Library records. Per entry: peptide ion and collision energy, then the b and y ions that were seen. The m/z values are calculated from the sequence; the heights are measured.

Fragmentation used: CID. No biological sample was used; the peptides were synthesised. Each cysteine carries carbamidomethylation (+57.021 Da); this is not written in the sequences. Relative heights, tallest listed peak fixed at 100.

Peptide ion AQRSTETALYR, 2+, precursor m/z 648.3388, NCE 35
200.10	4	b2
338.18	100	y2
356.20	34	b3
423.21	8	b8 2+
443.24	12	b4
451.27	20	y3
470.74	14	y8 2+
479.75	6	b9 2+
522.30	20	y4
544.28	14	b5
548.79	24	y9 2+
561.28	4	b10 2+
612.82	32	y10 2+
623.35	96	y5
673.33	66	b6
752.39	16	y6
774.37	16	b7
845.41	40	b8
853.44	36	y7
940.47	98	y8
958.50	76	b9
1121.56	52	b10

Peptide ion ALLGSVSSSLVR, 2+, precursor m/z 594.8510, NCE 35
175.12	3	y1
185.13	8	b2
274.19	8	y2
298.21	10	b3
355.23	6	b4
387.27	9	y3
417.74	2	y8 2+
442.27	10	b5
446.25	1	y9 2+
474.30	18	y4
502.79	95	y10 2+
541.33	23	b6
559.33	4	y11 2+
561.34	28	y5
628.37	9	b7
648.37	100	y6
715.40	3	b8
747.44	36	y7
802.43	3	b9
834.47	23	y8
891.49	69	y9
915.51	3	b10
1004.57	23	y10
1014.58	9	b11

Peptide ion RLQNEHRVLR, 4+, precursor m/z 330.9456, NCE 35
175.12	27	y1
194.14	2	y3 2+
199.63	17	b3 2+
227.48	58	y5 3+
256.65	2	b4 2+
270.19	52	b2
272.19	29	y4 2+
288.20	10	y2
308.51	12	y7 3+
312.17	19	b7 3+
321.17	17	b5 2+
340.72	100	y5 2+
351.20	2	y8 3+
382.89	8	b9 3+
387.27	12	y3
389.70	10	b6 2+
398.25	29	b3
405.24	38	y6 2+
462.26	98	y7 2+
467.75	12	b7 2+
512.29	15	b4
517.29	4	b8 2+
526.29	2	y8 2+
641.34	4	b5

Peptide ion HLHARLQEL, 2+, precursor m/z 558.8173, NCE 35
251.15	48	b2
329.70	1	y5 2+
388.21	3	b3
389.20	3	y3
428.75	15	b7 2+
433.75	13	y7 2+
459.25	7	b4
490.29	12	y8 2+
493.27	60	b8 2+
502.29	23	y4
615.35	2	b5
658.39	7	y5
728.43	5	b6
729.43	22	y6
856.49	3	b7
866.48	100	y7
979.57	5	y8
985.53	1	b8

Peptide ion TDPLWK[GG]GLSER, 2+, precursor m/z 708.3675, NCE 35
304.16	1	y2
391.19	5	y3
427.22	2	b4
495.26	2	y7 2+
504.28	1	y4
561.30	15	y5
600.33	100	y9 2+
613.30	7	b5
657.84	2	y10 2+
803.44	10	y6
855.44	5	b6
989.52	8	y7
1025.54	3	b8
1199.65	1	y9